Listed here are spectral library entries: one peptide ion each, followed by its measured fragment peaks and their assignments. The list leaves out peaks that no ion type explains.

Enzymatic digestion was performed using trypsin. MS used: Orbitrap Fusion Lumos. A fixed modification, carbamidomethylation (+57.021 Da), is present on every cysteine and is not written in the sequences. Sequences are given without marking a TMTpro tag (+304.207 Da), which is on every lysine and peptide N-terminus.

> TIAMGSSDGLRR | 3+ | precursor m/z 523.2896
112.087	6	immonium R-17
175.119	36	y1
242.653	7	y4-17^2
251.166	100	y4^2
314.194	6	y2-17
327.214	4	internal GLR
352.196	4	y6^2
395.712	6	y7^2
406.262	39	b1
424.221	9	y8^2
484.297	21	y4-17
489.742	7	y9^2
491.349	4	a2
501.325	39	y4
517.285	14	p-18^3
519.346	46	b2
581.804	13	y11^2
590.383	81	b3
686.354	16	y6-17
697.371	13	b11^2
721.425	8	b4
778.449	11	b5
829.426	11	y8-18
830.411	35	y8-17
847.437	12	y8
960.466	10	y9-18
961.452	19	y9-17
978.481	5	y9
1031.504	12	y10-18
1032.490	22	y10-17
1049.510	10	y10
1067.534	14	b8
1144.591	4	y11-18
1145.575	11	y11-17
1162.600	5	y11
Confidence in the match: firm

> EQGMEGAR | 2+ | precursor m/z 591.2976
175.119	50	y1
229.130	9	y2-17
246.156	6	y2
286.151	19	y3-17
303.177	100	y3
305.215	10	tag ion
406.262	9	a1
415.194	11	y4-17
432.220	7	y4
434.257	42	b1
446.170	10	internal QGME
562.314	14	b2
563.261	9	y5
582.292	15	p-18^2
619.337	59	b3
620.281	23	y6
722.382	12	a4
730.327	9	y7-18
731.314	19	y7-17
748.340	73	y7
750.378	45	b4
851.424	14	a5
879.420	40	b5
936.441	32	b6
Confidence in the match: firm

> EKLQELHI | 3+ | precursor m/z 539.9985
110.071	43	immonium H
251.150	12	y2-18
269.160	25	y2
305.214	19	tag ion
406.263	12	a1
433.782	19	b2^2
490.324	22	b3^2
554.355	30	b4^2
618.874	100	b5^2
675.416	23	b6^2
Confidence in the match: good

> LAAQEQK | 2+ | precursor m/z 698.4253
305.213	44	tag ion
390.303	34	a1
418.298	100	b1
451.319	51	y1
489.334	52	b2
532.377	8	a3
560.371	49	b3
562.353	12	y2-17
579.379	48	y2
660.434	9	a4
688.429	35	b4
689.912	11	p-17^2
708.422	31	y3
817.472	40	b5
819.456	7	y4-17
836.479	38	y4
907.513	44	y5
945.534	38	b6
978.552	79	y6
Confidence in the match: firm

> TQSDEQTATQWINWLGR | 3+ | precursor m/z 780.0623
159.091	17	immonium W
173.091	7	internal TA
175.118	10	y1
212.102	13	internal QT-18
228.133	5	internal IN
230.112	12	internal QT
232.139	36	y2
245.076	12	internal DE
301.129	7	internal NW
305.214	5	tag ion
328.199	4	y3-17
332.107	4	internal SDE
345.223	23	y3
406.260	28	b1
414.211	13	internal WIN
531.301	27	y4
534.319	51	b2
621.351	31	b3
628.319	11	y5-17
645.344	74	y5
736.376	100	b4
758.427	63	y6
837.422	13	a5
847.414	4	b5-18
865.418	69	b5
944.506	71	y7
965.478	6	a6
993.478	38	b6
1055.543	10	y8-17
1072.566	29	y8
1076.513	8	b7-18
1094.528	10	b7
1147.558	6	b8-18
1156.586	5	y9-17
1165.567	8	b8
1173.611	40	y9
1226.640	5	y10-18
1244.644	20	y10
1248.599	4	b9-18
1266.611	7	b9
1327.689	3	y11-18
1345.694	11	y11
1346.697	16	y11 13C
1376.654	4	b10-18
1394.672	6	b10
Confidence in the match: firm

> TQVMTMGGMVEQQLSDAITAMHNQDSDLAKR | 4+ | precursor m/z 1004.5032
226.827	100	y3^3
396.273	11	y4^2
406.263	8	b1
534.316	11	b2
633.387	27	b3
744.394	17	y10^2
764.425	30	b4
791.540	18	y4
809.916	16	y11^2
845.435	28	y12^2
865.475	22	b5
895.961	36	y13^2
952.500	16	y14^2
988.018	25	y15^2
993.602	20	y6
996.514	21	b6
1045.533	15	y16^2
1053.532	15	b7
1089.048	65	y17^2
1110.555	36	b8
1145.586	23	y18^2
1146.085	37	y18^2 13C
1201.110	24	y19-17^2
1209.613	12	y19^2
1241.596	44	b9
1265.142	12	y20-17^2
1338.168	12	y21^2
1340.665	13	b10
1350.716	14	y9
1387.715	8	y22^2
1469.712	12	b11
1487.787	15	y10
Confidence in the match: firm